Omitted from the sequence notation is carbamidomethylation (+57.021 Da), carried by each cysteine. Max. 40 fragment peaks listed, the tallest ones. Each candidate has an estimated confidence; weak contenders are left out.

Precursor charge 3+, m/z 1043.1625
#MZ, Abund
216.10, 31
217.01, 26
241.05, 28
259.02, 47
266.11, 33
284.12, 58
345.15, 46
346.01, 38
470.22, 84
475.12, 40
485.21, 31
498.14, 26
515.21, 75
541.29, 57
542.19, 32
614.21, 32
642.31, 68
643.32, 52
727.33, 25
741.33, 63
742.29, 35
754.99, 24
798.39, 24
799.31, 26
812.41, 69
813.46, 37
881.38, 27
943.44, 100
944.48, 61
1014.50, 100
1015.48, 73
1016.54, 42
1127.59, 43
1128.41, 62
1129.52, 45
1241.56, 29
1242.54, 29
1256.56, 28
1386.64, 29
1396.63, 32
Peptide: AVTNEPEEEELATLSEEEIAMAVTAWEK(+8) - 99%
Modified residues: a heavy SILAC label on K28
Precursor error: -0.8 ppm
Matched intensity: 62%
Bonds covered: 12 of 27
From protein: Methionine--tRNA ligase, cytoplasmic (MARS1, P56192)
Protein positions: 215-242
Precursor neutral mass: 3126.466 Da
Order taken from the database: A1-E5, P6-E10, A12-E17, A22-V23, E27-K28
Matched peaks: 284.12 y2, 470.22 y3, 498.14 b5-NH3, 515.21 b5, 541.29 y4, 642.31 y5, 741.33 b7 or y6, 754.99 b14-H2O++, 798.39 b15-H2O++, 812.41 y7, 813.46 y7 iso1, 943.44 y8, 944.48 y8 iso1, 1014.50 y9, 1015.48 y9 iso1, 1127.59 y10, 1128.41 b10, 1241.56 b11, 1256.56 y11, 1396.63 b13-NH3

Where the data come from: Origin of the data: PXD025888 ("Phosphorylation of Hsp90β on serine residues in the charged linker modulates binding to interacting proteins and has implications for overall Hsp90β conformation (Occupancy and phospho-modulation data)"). Sampled organism(s): Homo sapiens. Instrument of acquisition: Orbitrap Fusion. Fragment masses are of low resolution, good to about 0.5 m/z.